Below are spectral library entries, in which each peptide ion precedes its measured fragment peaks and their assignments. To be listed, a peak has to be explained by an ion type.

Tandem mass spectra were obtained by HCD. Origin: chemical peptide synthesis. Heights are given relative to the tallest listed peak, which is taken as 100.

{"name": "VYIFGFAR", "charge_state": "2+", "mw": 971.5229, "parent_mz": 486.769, "ions": {"120.081": [4, "immonium F"], "136.076": [28, "immonium Y"], "175.119": [4, "y1"], "233.165": [9, "int IF-CO"], "235.144": [75, "a2"], "249.159": [7, "int YI-CO"], "261.159": [5, "int IF"], "263.139": [68, "b2"], "277.153": [3, "int YI"], "355.703": [5, "y6++"], "376.224": [9, "b3"], "393.228": [3, "y3"], "450.246": [39, "y4"], "597.314": [94, "y5"], "710.398": [100, "y6"], "873.464": [16, "y7"]}}
Confidence: confident, 99%

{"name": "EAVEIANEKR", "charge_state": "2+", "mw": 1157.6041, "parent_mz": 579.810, "ions": {"143.118": [6, "int AV-CO"], "171.113": [5, "int AV"], "173.092": [33, "a2"], "175.119": [29, "y1"], "183.077": [19, "b2-H2O"], "201.087": [70, "b2"], "215.139": [7, "int EI-CO"], "229.118": [29, "int VE"], "243.134": [3, "int EI"], "282.145": [24, "b3-H2O"], "286.187": [4, "y2-NH3"], "300.155": [19, "b3"], "303.214": [33, "y2"], "309.172": [5, "y5++"], "342.203": [3, "int VEI"], "365.714": [9, "y6++"], "401.205": [2, "a4"], "411.187": [10, "b4-H2O"], "415.230": [3, "y3-NH3"], "421.230": [14, "y7-H2O++"], "429.198": [9, "b4"], "430.240": [5, "y7++"], "432.257": [7, "y3"], "479.771": [6, "y8++"], "529.273": [7, "y4-NH3"], "546.300": [25, "y4"], "600.311": [12, "y5-NH3"], "617.337": [100, "y5"], "713.395": [7, "y6-NH3"], "730.421": [73, "y6"], "841.454": [12, "y7-H2O"], "842.445": [9, "y7-NH3"], "859.464": [81, "y7"], "958.533": [22, "y8"]}}
Confidence: confident, 99%

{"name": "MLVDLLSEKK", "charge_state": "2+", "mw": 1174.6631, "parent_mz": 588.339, "ions": {"129.102": [25, "y1-H2O"], "130.086": [4, "y1-NH3"], "147.113": [6, "y1"], "201.123": [3, "int LS"], "215.102": [3, "int VD"], "217.137": [100, "a2"], "229.118": [5, "int DL"], "240.134": [7, "int EK-H2O"], "245.132": [34, "b2"], "257.197": [3, "y2-H2O"], "258.144": [3, "int EK"], "275.208": [14, "y2"], "328.186": [14, "int LVD"], "342.202": [5, "int DLL"], "344.200": [2, "b3"], "345.175": [4, "int SEK"], "386.241": [3, "y3-H2O"], "404.250": [4, "y3"], "441.270": [4, "int LVDL"], "459.225": [4, "b4"], "491.282": [18, "y4"], "604.367": [12, "y5"], "717.450": [15, "y6"], "814.470": [3, "y7-H2O"], "832.477": [29, "y7"], "913.540": [3, "y8-H2O"], "931.546": [34, "y8"], "1044.628": [7, "y9"]}}
Confidence: confident, 99%

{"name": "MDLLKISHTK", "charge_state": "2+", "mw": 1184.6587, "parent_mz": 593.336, "ions": {"129.102": [77, "y1-H2O"], "130.086": [11, "y1-NH3"], "147.113": [22, "y1"], "219.080": [15, "a2"], "230.150": [32, "y2-H2O"], "242.186": [11, "int LK"], "247.075": [85, "b2"], "248.160": [41, "y2"], "332.164": [9, "a3"], "357.220": [9, "y6++"], "360.158": [100, "b3"], "367.209": [8, "y3-H2O"], "385.220": [15, "y3"], "445.246": [11, "a4"], "454.241": [10, "y4-H2O"], "461.299": [9, "y8-H2O++"], "470.305": [37, "y8++"], "472.251": [38, "y4"], "473.246": [18, "b4"], "518.811": [11, "y9-H2O++"], "520.286": [13, "b9++"], "527.817": [31, "y9++"], "567.326": [21, "y5-H2O"], "584.331": [70, "parent-H2O++"], "695.419": [20, "y6-H2O"], "713.431": [87, "y6"], "808.502": [11, "y7-H2O"], "826.514": [45, "y7"], "938.511": [12, "b8"], "1039.564": [9, "b9"], "1054.624": [17, "y9"]}}
Confidence: confident, 99%

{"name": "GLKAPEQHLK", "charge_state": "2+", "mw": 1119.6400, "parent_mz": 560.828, "ions": {"110.071": [9, "immonium H"], "129.102": [100, "y1-H2O"], "130.087": [5, "y1-NH3"], "143.118": [21, "a2"], "147.113": [8, "y1"], "171.112": [5, "b2"], "200.139": [4, "int KA"], "251.150": [7, "int HL"], "260.197": [5, "y2"], "281.197": [3, "b3-H2O"], "299.207": [3, "b3"], "352.234": [12, "b4-H2O"], "355.160": [9, "int PEQ"], "370.245": [30, "b4"], "376.209": [6, "y6++"], "397.256": [12, "y3"], "475.775": [5, "y8++"], "492.220": [12, "int PEQH"], "507.307": [4, "y4-H2O"], "525.315": [7, "y4"], "605.304": [16, "int PEQHL"], "654.357": [4, "y5"], "724.398": [4, "b7"], "733.403": [3, "y6-H2O"], "751.409": [56, "y6"], "804.435": [4, "y7-H2O"], "822.447": [30, "y7"], "950.542": [6, "y8"]}}
Confidence: confident, 99%